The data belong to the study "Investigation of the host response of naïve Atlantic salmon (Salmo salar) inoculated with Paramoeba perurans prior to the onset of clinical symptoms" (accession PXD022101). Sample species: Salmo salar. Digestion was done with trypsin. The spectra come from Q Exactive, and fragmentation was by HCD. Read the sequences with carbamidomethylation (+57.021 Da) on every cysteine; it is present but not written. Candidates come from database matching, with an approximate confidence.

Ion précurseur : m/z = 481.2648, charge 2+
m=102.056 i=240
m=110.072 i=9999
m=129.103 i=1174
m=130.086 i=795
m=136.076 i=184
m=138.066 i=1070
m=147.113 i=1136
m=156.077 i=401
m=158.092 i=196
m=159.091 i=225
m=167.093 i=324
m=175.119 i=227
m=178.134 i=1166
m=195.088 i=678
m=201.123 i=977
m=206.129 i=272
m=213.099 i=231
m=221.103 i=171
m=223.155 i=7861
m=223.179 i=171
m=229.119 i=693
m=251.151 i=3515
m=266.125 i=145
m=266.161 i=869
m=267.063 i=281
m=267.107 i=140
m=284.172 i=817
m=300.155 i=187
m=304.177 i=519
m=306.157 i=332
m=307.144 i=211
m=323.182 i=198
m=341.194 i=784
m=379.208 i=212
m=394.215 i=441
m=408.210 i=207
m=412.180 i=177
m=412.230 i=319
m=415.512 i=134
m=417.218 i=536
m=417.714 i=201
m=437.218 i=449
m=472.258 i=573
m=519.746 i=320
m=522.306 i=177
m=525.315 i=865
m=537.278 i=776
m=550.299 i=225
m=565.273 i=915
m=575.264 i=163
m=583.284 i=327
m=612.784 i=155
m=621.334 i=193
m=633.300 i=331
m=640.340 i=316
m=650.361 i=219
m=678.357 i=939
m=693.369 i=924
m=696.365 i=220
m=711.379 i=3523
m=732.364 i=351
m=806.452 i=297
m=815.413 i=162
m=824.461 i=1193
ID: HIADLAGHK (99%)
Modified residues: none
Elemental formula: C42H68N14O12
Theoretical neutral mass: 960.5141 Da
Mass error: +1.0 ppm
Matched intensity: 80%
Cleavages seen: 8 of 8
Order taken from the database: none
Assigned peaks: 110.072 (H immonium); 129.103 (y1-H2O); 130.086 (y1-NH3); 147.113 (y1); 167.093 (internal-GH-CO); 195.088 (internal-GH); 201.123 (internal-DL-CO); 223.155 (a2); 229.119 (internal-DL); 251.151 (b2); 266.125 (internal-AGH); 266.161 (y2-H2O); 284.172 (y2); 300.155 (internal-IAD); 304.177 (b3-H2O); 323.182 (y3-H2O); 341.194 (y3); 379.208 (internal-LAGH); 408.210 (b8++); 412.230 (y4); 437.218 (b4); 472.258 (precursor-H2O++); 522.306 (a5); 525.315 (y5); 550.299 (b5); 621.334 (b6); 640.340 (y6); 650.361 (a7); 678.357 (b7); 693.369 (y7-H2O); 711.379 (y7); 806.452 (y8-H2O); 815.413 (b8); 824.461 (y8)